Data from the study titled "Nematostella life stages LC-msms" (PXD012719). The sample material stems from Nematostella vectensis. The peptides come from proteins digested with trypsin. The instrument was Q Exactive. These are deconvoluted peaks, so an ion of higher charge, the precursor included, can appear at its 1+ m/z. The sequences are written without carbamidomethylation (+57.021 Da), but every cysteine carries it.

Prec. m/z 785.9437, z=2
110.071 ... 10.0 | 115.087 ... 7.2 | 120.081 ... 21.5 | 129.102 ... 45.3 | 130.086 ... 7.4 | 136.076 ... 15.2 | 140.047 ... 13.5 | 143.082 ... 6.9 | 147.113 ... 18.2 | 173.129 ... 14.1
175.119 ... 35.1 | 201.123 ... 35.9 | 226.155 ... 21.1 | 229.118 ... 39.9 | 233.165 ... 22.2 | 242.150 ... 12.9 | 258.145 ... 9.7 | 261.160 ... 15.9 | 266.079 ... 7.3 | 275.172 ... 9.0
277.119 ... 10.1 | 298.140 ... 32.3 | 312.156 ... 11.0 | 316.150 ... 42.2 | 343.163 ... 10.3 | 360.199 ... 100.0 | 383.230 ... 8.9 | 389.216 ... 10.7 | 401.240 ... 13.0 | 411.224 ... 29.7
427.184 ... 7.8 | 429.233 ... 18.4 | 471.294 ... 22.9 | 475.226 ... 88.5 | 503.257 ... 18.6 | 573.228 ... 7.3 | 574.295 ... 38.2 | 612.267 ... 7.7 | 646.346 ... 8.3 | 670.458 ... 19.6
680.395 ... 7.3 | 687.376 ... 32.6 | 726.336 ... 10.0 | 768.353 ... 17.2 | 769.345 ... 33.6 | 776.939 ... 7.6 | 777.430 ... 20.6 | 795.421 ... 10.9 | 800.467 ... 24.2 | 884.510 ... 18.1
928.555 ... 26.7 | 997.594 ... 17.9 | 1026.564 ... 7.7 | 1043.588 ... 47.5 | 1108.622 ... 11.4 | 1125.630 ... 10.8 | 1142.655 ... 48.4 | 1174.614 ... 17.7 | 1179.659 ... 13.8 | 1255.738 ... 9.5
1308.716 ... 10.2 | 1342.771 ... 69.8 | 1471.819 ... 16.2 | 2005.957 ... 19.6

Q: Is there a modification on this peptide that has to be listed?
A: None.

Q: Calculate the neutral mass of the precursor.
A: Multiplying (m/z − 1.00728) by 2 gives a neutral mass of 1569.873 Da.

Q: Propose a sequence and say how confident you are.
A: VESIVDKLLANNQK (confidence 0.99)

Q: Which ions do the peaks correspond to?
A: 129.10: y1-H2O | 130.09: y1-NH3 | 147.11: y1 | 201.12: a2 | 229.12: b2 | 258.15: y2-NH3 | 275.17: y2 | 298.14: b3-H2O | 316.15: b3 | 389.22: y3 | 401.24: a4 | 411.22: b4-H2O | 429.23: b4 | 503.26: y4 | 574.30: y5 | 687.38: y6 | 776.94: parent-H2O 2+ | 777.43: parent-NH3 2+ | 800.47: y7 | 884.51: b8 | 928.56: y8 | 997.59: b9 | 1026.56: y9-NH3 | 1043.59: y9 | 1125.63: y10-NH3 | 1142.66: y10 | 1255.74: y11 | 1342.77: y12 | 1471.82: y13

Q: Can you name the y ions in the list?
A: y1, y2, y3, y4, y5, y6, y7, y8, y9, y10, y11, y12 and y13.

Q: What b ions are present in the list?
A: b2, b3, b4, b8 and b9.

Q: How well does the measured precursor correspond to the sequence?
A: Taking 785.9436 as the calculated m/z, the error equals +0.1 ppm.